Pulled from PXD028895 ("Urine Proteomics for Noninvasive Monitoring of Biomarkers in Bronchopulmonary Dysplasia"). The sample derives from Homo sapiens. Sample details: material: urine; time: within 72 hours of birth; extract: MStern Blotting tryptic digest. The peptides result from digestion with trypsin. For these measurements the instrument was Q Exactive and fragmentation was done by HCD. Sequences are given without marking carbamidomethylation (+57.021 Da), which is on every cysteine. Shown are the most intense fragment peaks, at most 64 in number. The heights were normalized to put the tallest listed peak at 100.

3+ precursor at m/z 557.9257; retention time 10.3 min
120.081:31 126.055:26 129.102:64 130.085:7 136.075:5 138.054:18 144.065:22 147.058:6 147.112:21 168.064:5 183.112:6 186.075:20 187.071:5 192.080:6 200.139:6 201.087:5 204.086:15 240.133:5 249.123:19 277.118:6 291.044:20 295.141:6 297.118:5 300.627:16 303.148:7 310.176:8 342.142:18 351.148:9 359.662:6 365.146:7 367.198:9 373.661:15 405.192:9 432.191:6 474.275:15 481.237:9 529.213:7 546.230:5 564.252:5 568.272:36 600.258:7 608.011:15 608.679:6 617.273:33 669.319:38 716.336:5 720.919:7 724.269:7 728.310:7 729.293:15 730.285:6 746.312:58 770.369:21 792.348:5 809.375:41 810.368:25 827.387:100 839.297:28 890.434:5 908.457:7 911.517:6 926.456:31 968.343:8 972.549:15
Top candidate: (+43.01)-MKENAEVGTTSNGYK (prob. 0.85)
Modifications: carbamylation on the N-terminus | Molecular formula: C68H110N20O27S | Explained intensity: 61% | Backbone bonds with an ion: 13 of 14 | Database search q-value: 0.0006 | Protein: Desmocollin-2 (DSC2, Q02487) | Position in protein: 480-494 | Order not shown by the fragments: M1-K2
Marked peaks: 129.102 (y_1-H2O), 130.085 (y_1-NH3), 136.075 (imm(Y)), 147.058 (a_1), 147.112 (y_1), 201.087 (int(AE)), 300.627 (b_5-NH3(2+)), 303.148 (b_2), 310.176 (y_2), 365.146 (b_6-NH3(2+)), 367.198 (y_3), 373.661 (b_6(2+)), 405.192 (y_8-H2O(2+)), 432.191 (b_3), 481.237 (y_4), 529.213 (b_4-NH3), 546.230 (b_4), 568.272 (y_5), 617.273 (b_5), 669.319 (y_6), 728.310 (b_6-H2O), 729.293 (b_6-NH3), 746.312 (b_6), 770.369 (y_7), 809.375 (y_8-H2O), 810.368 (y_8-NH3), 827.387 (y_8), 908.457 (y_9-H2O), 926.456 (y_9)